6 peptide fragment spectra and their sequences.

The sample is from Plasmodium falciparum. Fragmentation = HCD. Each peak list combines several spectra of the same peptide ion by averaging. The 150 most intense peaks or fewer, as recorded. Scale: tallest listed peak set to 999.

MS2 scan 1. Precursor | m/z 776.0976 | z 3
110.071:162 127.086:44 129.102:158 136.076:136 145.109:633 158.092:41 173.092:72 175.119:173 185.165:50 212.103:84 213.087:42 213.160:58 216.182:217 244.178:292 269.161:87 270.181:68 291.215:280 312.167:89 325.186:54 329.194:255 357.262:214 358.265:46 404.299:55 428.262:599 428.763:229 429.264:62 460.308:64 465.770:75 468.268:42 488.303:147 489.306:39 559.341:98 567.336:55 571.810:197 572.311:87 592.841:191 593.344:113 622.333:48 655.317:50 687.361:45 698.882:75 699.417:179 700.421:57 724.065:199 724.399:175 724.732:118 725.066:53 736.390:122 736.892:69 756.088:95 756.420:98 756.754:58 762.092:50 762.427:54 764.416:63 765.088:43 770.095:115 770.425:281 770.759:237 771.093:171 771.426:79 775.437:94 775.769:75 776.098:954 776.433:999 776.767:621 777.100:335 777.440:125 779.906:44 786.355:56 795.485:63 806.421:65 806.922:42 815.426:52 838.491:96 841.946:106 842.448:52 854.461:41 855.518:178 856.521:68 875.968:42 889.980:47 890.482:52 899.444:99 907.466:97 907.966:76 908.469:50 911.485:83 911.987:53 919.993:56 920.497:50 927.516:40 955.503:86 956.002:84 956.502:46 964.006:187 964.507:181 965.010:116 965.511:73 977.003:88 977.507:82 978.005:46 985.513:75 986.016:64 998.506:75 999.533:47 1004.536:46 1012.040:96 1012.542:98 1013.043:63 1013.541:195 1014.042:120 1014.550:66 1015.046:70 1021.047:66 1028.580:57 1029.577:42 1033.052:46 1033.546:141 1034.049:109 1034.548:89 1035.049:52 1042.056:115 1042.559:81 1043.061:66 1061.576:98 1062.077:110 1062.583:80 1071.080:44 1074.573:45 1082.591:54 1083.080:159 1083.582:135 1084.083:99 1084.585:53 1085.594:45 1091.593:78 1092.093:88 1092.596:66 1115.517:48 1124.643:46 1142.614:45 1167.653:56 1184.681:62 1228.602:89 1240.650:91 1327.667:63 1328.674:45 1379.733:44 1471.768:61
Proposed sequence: (itraq4)-VLMATNRPDTLDSALVRPGR, probability 0.99
Ion assignments: 145.11 = cleaved tag, 158.09 = y1-NH3, 173.09 = internal AT, 175.12 = y1, 185.17 = internal LV-CO, 213.09 = internal PD, 213.16 = internal LV, 216.18 = a1, 244.18 = b1, 312.17 = y3-NH3, 329.19 = y3, 357.26 = b2, 358.27 = b2 M+1, 428.26 = y8(2+), 428.76 = y8(2+) M+1, 429.26 = y8(2+) M+2, 460.31 = a3, 465.77 = b7(2+), 468.27 = y4-NH3, 488.30 = b3, 489.31 = b3 M+1, 559.34 = b4, 567.34 = y5-NH3, 571.81 = b9(2+), 572.31 = b9(2+) M+1, 592.84 = y11(2+), 593.34 = y11(2+) M+1, 622.33 = b10(2+), 698.88 = y13(2+), 736.39 = b12(2+), 736.89 = b12(2+) M+1, 770.10 = precursor-H2O(3+), 770.43 = precursor-NH3(3+), 770.76 = precursor-NH3(3+) M+1, 771.09 = precursor-NH3(3+) M+2, 771.43 = precursor-NH3(3+) M+3, 776.10 = precursor(3+), 776.43 = precursor(3+) M+1, 776.77 = precursor(3+) M+2, 777.10 = precursor(3+) M+3, 779.91 = b13(2+), 806.42 = b14-H2O(2+), 806.92 = b14-H2O(2+) M+1, 815.43 = b14(2+), 838.49 = y8-NH3, 855.52 = y8, 856.52 = y8 M+1, 875.97 = y16-NH3(2+), 911.49 = y17-NH3(2+), 911.99 = y17-NH3(2+) M+1, 919.99 = y17(2+), 920.50 = y17(2+) M+1, 977.00 = y18-NH3(2+), 977.51 = y18-NH3(2+) M+1, 978.01 = y18-NH3(2+) M+2, 985.51 = y18(2+), 986.02 = y18(2+) M+1, 1033.05 = y19-H2O(2+), 1033.55 = y19-NH3(2+), 1034.05 = y19-NH3(2+) M+1, 1034.55 = y19-NH3(2+) M+2, 1035.05 = y19-NH3(2+) M+3, 1042.06 = y19(2+), 1042.56 = y19(2+) M+1, 1043.06 = y19(2+) M+2, 1142.61 = b9, 1167.65 = y11-NH3, 1184.68 = y11, 1379.73 = y13-NH3, 1471.77 = b12

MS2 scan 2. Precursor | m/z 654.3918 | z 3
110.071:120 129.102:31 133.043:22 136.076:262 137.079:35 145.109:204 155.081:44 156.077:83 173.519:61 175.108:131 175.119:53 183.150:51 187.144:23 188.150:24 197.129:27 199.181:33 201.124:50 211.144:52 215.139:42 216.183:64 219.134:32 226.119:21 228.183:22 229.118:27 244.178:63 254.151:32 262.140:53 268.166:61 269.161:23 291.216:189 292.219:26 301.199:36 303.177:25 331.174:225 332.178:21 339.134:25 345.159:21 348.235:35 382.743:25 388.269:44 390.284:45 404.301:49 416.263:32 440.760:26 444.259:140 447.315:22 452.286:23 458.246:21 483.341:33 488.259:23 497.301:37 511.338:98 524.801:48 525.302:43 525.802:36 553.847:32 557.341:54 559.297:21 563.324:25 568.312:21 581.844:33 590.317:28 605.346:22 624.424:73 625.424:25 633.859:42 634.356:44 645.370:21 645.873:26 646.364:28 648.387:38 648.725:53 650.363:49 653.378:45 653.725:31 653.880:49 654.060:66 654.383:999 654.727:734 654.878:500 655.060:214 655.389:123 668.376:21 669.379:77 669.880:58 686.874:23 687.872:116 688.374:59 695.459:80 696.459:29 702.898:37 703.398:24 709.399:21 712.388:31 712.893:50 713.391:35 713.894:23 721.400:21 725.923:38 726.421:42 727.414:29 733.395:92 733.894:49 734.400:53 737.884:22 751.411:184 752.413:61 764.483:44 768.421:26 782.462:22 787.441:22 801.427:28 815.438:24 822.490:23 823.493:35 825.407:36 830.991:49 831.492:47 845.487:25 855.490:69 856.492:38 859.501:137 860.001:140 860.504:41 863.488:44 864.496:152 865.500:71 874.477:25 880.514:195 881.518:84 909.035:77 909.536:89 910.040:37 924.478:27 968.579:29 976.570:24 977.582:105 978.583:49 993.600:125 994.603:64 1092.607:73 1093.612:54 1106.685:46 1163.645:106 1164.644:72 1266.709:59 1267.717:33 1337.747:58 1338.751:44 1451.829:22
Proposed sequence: (itraq4)-VGPLLAC(cam)IIGTQFRK(itraq4), probability 0.99
Ion assignments: 133.04 = Imm-C(cam), 145.11 = cleaved tag, 216.18 = a1, 244.18 = b1, 268.17 = internal GPL, 291.22 = y1, 292.22 = y1 M+1, 301.20 = b2, 345.16 = internal LAC(cam), 440.76 = y6(2+), 447.32 = y2, 458.25 = internal LLAC(cam), 483.34 = a4, 497.30 = y7(2+), 511.34 = b4, 553.85 = y8(2+), 624.42 = b5, 625.42 = b5 M+1, 633.86 = y9(2+), 634.36 = y9(2+) M+1, 648.39 = precursor-H2O(3+), 648.73 = precursor-NH3(3+), 668.38 = internal PLLAC(cam)I, 669.38 = y10(2+), 669.88 = y10(2+) M+1, 695.46 = b6, 696.46 = b6 M+1, 725.92 = y11(2+), 726.42 = y11(2+) M+1, 782.46 = y12(2+), 823.49 = y5, 830.99 = y13(2+), 831.49 = y13(2+) M+1, 855.49 = b7, 856.49 = b7 M+1, 859.50 = y14(2+), 860.00 = y14(2+) M+1, 860.50 = y14(2+) M+2, 863.49 = y6-NH3, 880.51 = y6, 881.52 = y6 M+1, 968.58 = b8, 976.57 = y7-NH3, 993.60 = y7, 994.60 = y7 M+1, 1106.69 = y8, 1266.71 = y9, 1267.72 = y9 M+1, 1337.75 = y10, 1338.75 = y10 M+1

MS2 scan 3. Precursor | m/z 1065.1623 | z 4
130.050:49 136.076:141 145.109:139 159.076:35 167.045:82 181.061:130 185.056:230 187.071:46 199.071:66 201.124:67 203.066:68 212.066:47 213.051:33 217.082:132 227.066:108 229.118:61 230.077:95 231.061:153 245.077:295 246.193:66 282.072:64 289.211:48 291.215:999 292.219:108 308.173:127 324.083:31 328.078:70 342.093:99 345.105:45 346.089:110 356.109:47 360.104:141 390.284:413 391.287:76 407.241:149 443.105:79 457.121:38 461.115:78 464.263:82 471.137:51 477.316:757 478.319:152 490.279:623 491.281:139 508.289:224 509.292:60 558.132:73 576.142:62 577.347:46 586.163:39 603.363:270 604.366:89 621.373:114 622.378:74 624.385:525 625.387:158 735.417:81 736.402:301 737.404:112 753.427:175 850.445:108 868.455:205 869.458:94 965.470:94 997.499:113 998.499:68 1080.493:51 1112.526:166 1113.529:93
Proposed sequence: (itraq4)-YVTIDNDDDNDADEDEDEDDDDDDDLDEDEFSVK(itraq4), probability 0.90
Ion assignments: 136.08 = Imm-Y, 145.11 = cleaved tag, 159.08 = internal DA-CO, 187.07 = internal DA, 201.12 = internal VT, 203.07 = internal DD-CO, 217.08 = internal DE-CO, 227.07 = internal DE-H2O, 229.12 = internal ID, 230.08 = internal DN, 231.06 = internal DD, 245.08 = internal DE, 291.22 = y1, 292.22 = y1 M+1, 308.17 = b1, 342.09 = internal DED-H2O, 345.11 = internal DND, 346.09 = internal DDD, 360.10 = internal DED, 390.28 = y2, 391.29 = y2 M+1, 407.24 = b2, 461.12 = internal DDDD, 477.32 = y3, 478.32 = y3 M+1, 490.28 = b3-H2O, 491.28 = b3-H2O M+1, 508.29 = b3, 509.29 = b3 M+1, 603.36 = b4-H2O, 604.37 = b4-H2O M+1, 621.37 = b4, 622.38 = b4 M+1, 624.39 = y4, 625.39 = y4 M+1, 735.42 = y5-H2O, 736.40 = b5, 737.40 = b5 M+1, 753.43 = y5, 850.45 = b6, 868.46 = y6, 869.46 = y6 M+1, 965.47 = b7, 997.50 = y7, 998.50 = y7 M+1, 1080.49 = b8, 1112.53 = y8, 1113.53 = y8 M+1

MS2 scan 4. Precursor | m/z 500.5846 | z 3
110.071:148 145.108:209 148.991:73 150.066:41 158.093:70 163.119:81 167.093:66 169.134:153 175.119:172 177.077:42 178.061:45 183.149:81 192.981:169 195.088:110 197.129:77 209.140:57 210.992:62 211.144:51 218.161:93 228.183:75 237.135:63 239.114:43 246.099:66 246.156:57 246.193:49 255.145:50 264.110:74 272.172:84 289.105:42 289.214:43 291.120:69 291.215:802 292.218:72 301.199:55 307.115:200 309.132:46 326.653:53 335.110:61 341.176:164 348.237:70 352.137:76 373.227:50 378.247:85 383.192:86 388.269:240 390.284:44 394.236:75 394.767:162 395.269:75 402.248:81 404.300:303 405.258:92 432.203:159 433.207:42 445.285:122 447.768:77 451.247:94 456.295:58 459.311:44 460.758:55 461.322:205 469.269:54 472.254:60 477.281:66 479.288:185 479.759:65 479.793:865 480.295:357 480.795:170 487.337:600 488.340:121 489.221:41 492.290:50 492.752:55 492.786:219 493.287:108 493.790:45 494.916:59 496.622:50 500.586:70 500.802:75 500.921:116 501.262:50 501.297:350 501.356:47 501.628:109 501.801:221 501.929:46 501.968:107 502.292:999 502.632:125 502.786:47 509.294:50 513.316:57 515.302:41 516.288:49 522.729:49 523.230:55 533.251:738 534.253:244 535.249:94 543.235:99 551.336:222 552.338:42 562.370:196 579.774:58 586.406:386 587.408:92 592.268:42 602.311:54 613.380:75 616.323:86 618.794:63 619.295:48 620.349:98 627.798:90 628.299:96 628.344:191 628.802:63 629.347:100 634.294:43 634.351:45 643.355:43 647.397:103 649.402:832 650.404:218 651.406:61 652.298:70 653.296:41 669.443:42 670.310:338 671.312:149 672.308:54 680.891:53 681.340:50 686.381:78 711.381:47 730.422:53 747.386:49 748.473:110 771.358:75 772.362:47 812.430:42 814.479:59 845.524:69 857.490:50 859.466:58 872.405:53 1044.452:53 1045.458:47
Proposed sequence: (itraq4)-TPLGDTTHTC(cam)PR, probability 0.99
Ion assignments: 110.07 = Imm-H, 145.11 = cleaved tag, 158.09 = y1-NH3, 175.12 = y1, 218.16 = a1, 246.16 = b1, 255.15 = y2-NH3, 272.17 = y2, 326.65 = y5-H2O(2+), 383.19 = internal PLGD, 432.20 = y3, 433.21 = y3 M+1, 456.30 = b3, 500.59 = precursor(3+), 500.92 = precursor(3+) M+1, 501.26 = precursor(3+) M+2, 513.32 = b4, 522.73 = y9(2+), 523.23 = y9(2+) M+1, 533.25 = y4, 534.25 = y4 M+1, 535.25 = y4 M+2, 618.79 = y11-H2O(2+), 619.30 = y11-H2O(2+) M+1, 627.80 = y11(2+), 628.30 = y11(2+) M+1, 628.34 = b5, 628.80 = y11(2+) M+2, 629.35 = b5 M+1, 652.30 = y5-H2O, 653.30 = y5-H2O M+1, 670.31 = y5, 671.31 = y5 M+1, 672.31 = y5 M+2, 711.38 = b6-H2O, 771.36 = y6, 772.36 = y6 M+1, 812.43 = b7-H2O, 872.41 = y7, 1044.45 = y9, 1045.46 = y9 M+1

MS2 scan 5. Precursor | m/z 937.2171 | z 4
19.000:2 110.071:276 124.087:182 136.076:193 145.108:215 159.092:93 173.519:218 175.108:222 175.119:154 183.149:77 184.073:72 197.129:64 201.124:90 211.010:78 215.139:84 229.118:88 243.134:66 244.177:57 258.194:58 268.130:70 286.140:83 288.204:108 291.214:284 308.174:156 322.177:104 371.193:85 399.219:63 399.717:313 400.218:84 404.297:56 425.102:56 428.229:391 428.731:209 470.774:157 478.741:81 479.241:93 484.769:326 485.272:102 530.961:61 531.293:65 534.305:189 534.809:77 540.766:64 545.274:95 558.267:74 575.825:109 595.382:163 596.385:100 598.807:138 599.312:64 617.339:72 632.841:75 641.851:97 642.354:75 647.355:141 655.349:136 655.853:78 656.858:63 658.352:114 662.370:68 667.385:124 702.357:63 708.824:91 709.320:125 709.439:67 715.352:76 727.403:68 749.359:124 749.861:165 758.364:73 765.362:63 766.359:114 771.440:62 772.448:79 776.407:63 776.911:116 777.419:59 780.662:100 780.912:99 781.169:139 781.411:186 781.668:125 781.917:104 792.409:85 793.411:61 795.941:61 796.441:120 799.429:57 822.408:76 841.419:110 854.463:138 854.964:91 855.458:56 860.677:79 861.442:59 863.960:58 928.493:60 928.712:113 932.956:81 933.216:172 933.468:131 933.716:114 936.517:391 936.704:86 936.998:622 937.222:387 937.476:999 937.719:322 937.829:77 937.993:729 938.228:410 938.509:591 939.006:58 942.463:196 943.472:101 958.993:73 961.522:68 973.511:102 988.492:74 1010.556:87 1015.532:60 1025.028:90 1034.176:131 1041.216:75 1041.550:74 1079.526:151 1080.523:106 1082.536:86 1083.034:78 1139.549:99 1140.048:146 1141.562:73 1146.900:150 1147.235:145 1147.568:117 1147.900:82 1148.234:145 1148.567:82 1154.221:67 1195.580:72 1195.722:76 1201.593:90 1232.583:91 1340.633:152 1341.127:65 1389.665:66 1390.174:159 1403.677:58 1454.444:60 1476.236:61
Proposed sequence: (itraq4)-YPIEHGIITNWDDMEK(itraq4)IWHHTFYNELR, probability 0.99
Ion assignments: 110.07 = Imm-H, 136.08 = Imm-Y, 145.11 = cleaved tag, 159.09 = Imm-W, 175.12 = y1, 288.20 = y2, 308.17 = b1, 534.31 = b8(2+), 534.81 = b8(2+) M+1, 575.83 = b9-H2O(2+), 632.84 = b10-H2O(2+), 641.85 = b10(2+), 642.35 = b10(2+) M+1, 647.36 = b4, 749.86 = y11-NH3(2+), 792.41 = b12(2+), 932.96 = precursor-NH3(4+), 933.22 = precursor-NH3(4+) M+1, 933.47 = precursor-NH3(4+) M+2, 933.72 = precursor-NH3(4+) M+3, 937.22 = precursor(4+), 937.48 = precursor(4+) M+1, 937.72 = precursor(4+) M+2, 942.46 = y7, 943.47 = y7 M+1, 958.99 = y13(2+), 1079.53 = y8, 1080.52 = y8 M+1, 1139.55 = y16(2+), 1140.05 = y16(2+) M+1, 1146.90 = y26(3+), 1147.24 = y26(3+) M+1, 1147.57 = y26(3+) M+2, 1147.90 = y26(3+) M+3, 1232.58 = y17(2+)

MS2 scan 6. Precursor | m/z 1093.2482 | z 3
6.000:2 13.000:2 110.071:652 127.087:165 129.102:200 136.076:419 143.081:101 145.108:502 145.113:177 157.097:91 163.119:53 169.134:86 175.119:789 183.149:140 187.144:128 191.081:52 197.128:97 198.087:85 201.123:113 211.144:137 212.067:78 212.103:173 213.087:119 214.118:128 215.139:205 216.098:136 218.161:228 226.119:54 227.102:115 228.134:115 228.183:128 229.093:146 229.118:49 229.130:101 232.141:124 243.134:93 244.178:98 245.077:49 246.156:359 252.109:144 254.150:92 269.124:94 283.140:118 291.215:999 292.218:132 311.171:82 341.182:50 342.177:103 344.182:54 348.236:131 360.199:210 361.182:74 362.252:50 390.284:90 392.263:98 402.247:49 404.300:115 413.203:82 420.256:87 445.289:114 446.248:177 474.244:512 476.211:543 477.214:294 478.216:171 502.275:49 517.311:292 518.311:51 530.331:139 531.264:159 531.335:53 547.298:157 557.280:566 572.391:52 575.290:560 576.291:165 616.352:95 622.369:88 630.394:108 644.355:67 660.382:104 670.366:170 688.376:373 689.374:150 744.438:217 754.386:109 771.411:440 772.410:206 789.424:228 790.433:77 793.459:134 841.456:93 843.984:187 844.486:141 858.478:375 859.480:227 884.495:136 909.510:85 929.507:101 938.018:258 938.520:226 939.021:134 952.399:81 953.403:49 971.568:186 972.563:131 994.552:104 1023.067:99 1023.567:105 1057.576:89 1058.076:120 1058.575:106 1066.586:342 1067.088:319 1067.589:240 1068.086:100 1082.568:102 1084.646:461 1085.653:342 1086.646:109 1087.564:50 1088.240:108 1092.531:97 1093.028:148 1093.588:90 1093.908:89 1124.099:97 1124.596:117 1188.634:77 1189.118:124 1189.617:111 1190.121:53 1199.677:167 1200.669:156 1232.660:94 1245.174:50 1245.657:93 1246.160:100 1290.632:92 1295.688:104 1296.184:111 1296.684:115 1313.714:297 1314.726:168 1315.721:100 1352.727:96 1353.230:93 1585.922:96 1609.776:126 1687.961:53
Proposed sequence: (itraq4)-TNNTLTIEDSGIGMTK(itraq4)NDLINNLGTIAR, probability 0.99
Ion assignments: 145.11 = cleaved tag, 175.12 = y1, 187.14 = internal TL-CO, 197.13 = internal TL-H2O, 198.09 = internal NT-H2O, 201.12 = internal DL-CO, 215.14 = internal TL, 216.10 = internal NT, 218.16 = a1, 228.13 = internal IN, 229.09 = internal NN, 229.12 = internal DL, 229.13 = y2-NH3, 243.13 = internal IE, 245.08 = internal ED, 246.16 = b1, 342.18 = internal INN, 344.18 = internal TIE, 360.20 = b2, 446.25 = a3, 474.24 = b3, 502.28 = internal K(itraq4)ND, 517.31 = y5, 518.31 = y5 M+1, 547.30 = a4, 557.28 = b4-H2O, 575.29 = b4, 576.29 = b4 M+1, 630.39 = y6, 660.38 = a5, 670.37 = b5-H2O, 688.38 = b5, 689.37 = b5 M+1, 744.44 = y7, 771.41 = b6-H2O, 772.41 = b6-H2O M+1, 789.42 = b6, 790.43 = b6 M+1, 793.46 = y13(2+), 841.46 = y8-NH3, 843.98 = y14(2+), 844.49 = y14(2+) M+1, 858.48 = y8, 859.48 = y8 M+1, 884.50 = b7-H2O, 909.51 = y15(2+), 929.51 = y16-NH3(2+), 938.02 = y16(2+), 938.52 = y16(2+) M+1, 939.02 = y16(2+) M+2, 971.57 = y9, 972.56 = y9 M+1, 994.55 = y17(2+), 1023.07 = y18(2+), 1023.57 = y18(2+) M+1, 1057.58 = y19-H2O(2+), 1058.08 = y19-H2O(2+) M+1, 1058.58 = y19-H2O(2+) M+2, 1066.59 = y19(2+), 1067.09 = y19(2+) M+1, 1067.59 = y19(2+) M+2, 1068.09 = y19(2+) M+3, 1084.65 = y10, 1085.65 = y10 M+1, 1086.65 = y10 M+2, 1087.56 = precursor-NH3(3+), 1124.10 = y20(2+), 1124.60 = y20(2+) M+1, 1188.63 = y21(2+), 1189.12 = y21(2+) M+1, 1189.62 = y21(2+) M+2, 1190.12 = y21(2+) M+3, 1199.68 = y11, 1200.67 = y11 M+1, 1245.17 = y22(2+), 1245.66 = y22(2+) M+1, 1246.16 = y22(2+) M+2, 1290.63 = b11, 1295.69 = y23(2+), 1296.18 = y23(2+) M+1, 1296.68 = y23(2+) M+2, 1313.71 = y12, 1314.73 = y12 M+1, 1315.72 = y12 M+2, 1585.92 = y13